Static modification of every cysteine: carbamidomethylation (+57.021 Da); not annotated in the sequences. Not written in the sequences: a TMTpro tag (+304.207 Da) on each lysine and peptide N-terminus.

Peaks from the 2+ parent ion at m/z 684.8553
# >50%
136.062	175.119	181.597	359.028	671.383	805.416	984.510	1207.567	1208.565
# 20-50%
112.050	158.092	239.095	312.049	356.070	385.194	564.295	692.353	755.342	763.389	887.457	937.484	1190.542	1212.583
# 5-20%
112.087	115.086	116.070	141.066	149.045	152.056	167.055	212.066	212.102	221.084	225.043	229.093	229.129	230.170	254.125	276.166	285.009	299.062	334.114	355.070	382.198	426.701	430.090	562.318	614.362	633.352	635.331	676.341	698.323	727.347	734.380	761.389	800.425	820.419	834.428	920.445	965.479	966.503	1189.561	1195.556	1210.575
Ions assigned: 175.119 -> y1, 734.380 -> y8, 805.416 -> y9, 920.445 -> y10, 564.295 -> b3, 635.331 -> b4, 692.353 -> b5, 763.389 -> b6, 834.428 -> b7, 158.092 -> y1-NH3, 229.129 -> y2-NH3, 676.341 -> prec-NH3++, 112.087 -> R-NH3 immonium
Best match: GSDAGAASTTAR, probability 0.99
Precursor mass error: -0.4 ppm
Intensity explained: 24%
Bond coverage: 7 of 11
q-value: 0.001

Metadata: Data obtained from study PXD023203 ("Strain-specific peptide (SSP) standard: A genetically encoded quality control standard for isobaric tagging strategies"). The biological source of the sample is Mus musculus. Sample conditions: material: liver; mixed channels: liver from 8 mouse strains (129S1/SvImJ, A/J, C57BL/6J, CAST/EiJ, NOD/ShiLtJ, NZO/HlLtJ, PWK/PhJ, WSB/EiJ). Proteolysis was carried out with trypsin. The measurements used Orbitrap Eclipse as the mass spectrometer and HCD for fragmentation.